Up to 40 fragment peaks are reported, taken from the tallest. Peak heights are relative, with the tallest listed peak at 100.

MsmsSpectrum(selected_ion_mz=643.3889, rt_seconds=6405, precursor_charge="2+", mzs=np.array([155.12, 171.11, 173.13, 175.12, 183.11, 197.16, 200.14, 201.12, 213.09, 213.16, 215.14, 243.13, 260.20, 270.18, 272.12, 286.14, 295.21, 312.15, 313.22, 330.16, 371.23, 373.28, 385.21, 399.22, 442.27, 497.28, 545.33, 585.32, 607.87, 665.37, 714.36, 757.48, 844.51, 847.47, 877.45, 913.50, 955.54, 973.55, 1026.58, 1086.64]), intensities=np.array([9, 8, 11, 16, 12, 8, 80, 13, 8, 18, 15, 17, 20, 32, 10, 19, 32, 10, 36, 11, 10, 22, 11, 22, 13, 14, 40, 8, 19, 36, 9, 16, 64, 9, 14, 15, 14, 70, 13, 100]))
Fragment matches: 173.13 -> int(SL-CO); 183.11 -> b2-NH3; 200.14 -> b2; 201.12 -> int(SL); 213.16 -> int(LV); 215.14 -> int(LE-CO); 243.13 -> int(LE); 260.20 -> y2; 270.18 -> int(LVG); 272.12 -> int(VGD); 286.14 -> int(GDL); 295.21 -> b3-H2O; 312.15 -> int(LES-H2O); 313.22 -> b3; 330.16 -> int(LES); 371.23 -> b7++; 373.28 -> y3; 385.21 -> int(LVGD); 399.22 -> int(GDLI); 442.27 -> b4; 545.33 -> y5; 607.87 -> y11++; 757.48 -> y7; 844.51 -> y8; 913.50 -> b9; 955.54 -> y9-H2O; 973.55 -> y9; 1026.58 -> b10; 1086.64 -> y10
Proposed sequence: AKLESLVGDLIK
Reliability: 0.99
Next best: none close
PTMs: none
Theoretical neutral mass: 1284.7653 Da
Precursor mass error: -1.6 ppm
Intensity explained: 84%
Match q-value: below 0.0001
Species: Ruegeria pomeroyi
Measured neutral mass: 1284.763 Da
Residues the ladder does not order: L6-V7, G8-D9, I11-K12

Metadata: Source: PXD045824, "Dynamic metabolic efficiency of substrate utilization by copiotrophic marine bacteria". Species listed for the study: Alteromonas macleodii and Ruegeria pomeroyi DSS-3. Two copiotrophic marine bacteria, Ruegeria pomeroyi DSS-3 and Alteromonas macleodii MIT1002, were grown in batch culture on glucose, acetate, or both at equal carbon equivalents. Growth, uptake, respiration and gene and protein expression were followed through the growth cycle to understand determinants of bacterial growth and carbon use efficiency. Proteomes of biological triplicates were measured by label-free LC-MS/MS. Conditions of this sample: strain: DSS-3; material: cells; medium: acetate. Protease used: trypsin. The measurements were made on Orbitrap Fusion.